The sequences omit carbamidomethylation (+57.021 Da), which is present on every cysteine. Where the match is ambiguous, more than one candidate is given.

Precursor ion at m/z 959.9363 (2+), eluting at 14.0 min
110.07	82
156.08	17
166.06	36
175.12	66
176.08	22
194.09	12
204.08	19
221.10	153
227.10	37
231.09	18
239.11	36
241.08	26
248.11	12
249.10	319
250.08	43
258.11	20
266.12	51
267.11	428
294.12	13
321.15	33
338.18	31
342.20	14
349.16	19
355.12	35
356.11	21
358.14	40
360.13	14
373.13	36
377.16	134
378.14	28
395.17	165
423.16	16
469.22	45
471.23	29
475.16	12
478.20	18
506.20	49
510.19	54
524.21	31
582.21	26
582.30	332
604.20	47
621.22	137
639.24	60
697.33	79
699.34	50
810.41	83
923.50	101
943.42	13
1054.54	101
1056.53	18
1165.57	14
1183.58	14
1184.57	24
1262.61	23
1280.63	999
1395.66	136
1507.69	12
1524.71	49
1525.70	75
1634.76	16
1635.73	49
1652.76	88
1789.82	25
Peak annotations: 110.07: Imm-H; 175.12: y(1); 227.10: PE internal; 239.11: a(2); 249.10: b(2)-H2O; 258.11: QE internal; 266.12: HQ internal; 267.11: b(2); 321.15: y(2)-NH3; 338.18: y(2); 342.20: LID internal; 355.12: QED-H2O internal; 358.14: PEM internal; 373.13: QED internal; 377.16: b(3)-H2O; 395.17: b(3); 469.22: y(3); 471.23: PEML internal; 506.20: b(4)-H2O; 510.19: HQED internal; 524.21: b(4); 582.30: y(4); 621.22: b(5)-H2O; 639.24: b(5); 697.33: y(5); 699.34: PEMLID internal; 810.41: y(6); 923.50: y(7); 1054.54: y(8); 1165.57: y(9)-H2O; 1183.58: y(9); 1280.63: y(10); 1395.66: y(11); 1507.69: y(12)-NH3; 1524.71: y(12); 1634.76: y(13)-H2O; 1635.73: y(13)-NH3; 1652.76: y(13); 1789.82: y(14)
Top candidate: EHQEDPEMLIDLMYR
Estimated confidence: 99%
Also possible: nothing close
Modifications: none
Molecular formula: C82H127N21O28S2
Calculated monoisotopic mass: 1917.8601 Da
Mass error: -1.1 ppm
Bonds covered: 14 of 14
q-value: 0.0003

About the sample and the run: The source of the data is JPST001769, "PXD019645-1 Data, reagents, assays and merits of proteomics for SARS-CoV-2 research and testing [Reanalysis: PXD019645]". Proteins were cut into peptides with trypsin. Spectra from Orbitrap Fusion Lumos.